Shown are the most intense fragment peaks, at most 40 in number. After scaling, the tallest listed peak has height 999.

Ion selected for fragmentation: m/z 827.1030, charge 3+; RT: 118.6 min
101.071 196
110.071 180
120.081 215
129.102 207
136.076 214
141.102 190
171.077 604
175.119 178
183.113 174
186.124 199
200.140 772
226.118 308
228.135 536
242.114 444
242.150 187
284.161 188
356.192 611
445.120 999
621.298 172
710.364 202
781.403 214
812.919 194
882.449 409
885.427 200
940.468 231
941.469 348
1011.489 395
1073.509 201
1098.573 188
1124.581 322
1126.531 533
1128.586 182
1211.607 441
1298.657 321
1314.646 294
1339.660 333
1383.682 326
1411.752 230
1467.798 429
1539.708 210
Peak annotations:
175.119 → y1 +R
710.364 → y6
781.403 → y7 +A
882.449 → y8 +T
1011.489 → y9 +E
1124.581 → y10 +L
1211.607 → y11 +S
1339.660 → y12 +Q
228.135 → b2 +NL
356.192 → b3 +Q
200.140 → a2
101.071 → immonium Q
120.081 → immonium F
Best match: NLQVALTSK[Carbamidomethyl]QQSLETAMSFVAR
Probability: 35%
Competing matches: something else (prob. 65%)
Neutral mass: 2478.287 Da

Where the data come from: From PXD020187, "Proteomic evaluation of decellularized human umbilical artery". The sample was sourced from Homo sapiens. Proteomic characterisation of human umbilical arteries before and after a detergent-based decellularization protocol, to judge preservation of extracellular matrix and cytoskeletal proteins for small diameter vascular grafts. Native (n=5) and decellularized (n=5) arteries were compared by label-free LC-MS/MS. Sample conditions: material: umbilical artery; treatment: decellularized (CHAPS then SDS detergent). The digest was prepared with trypsin. Acquired on LTQ with HCD.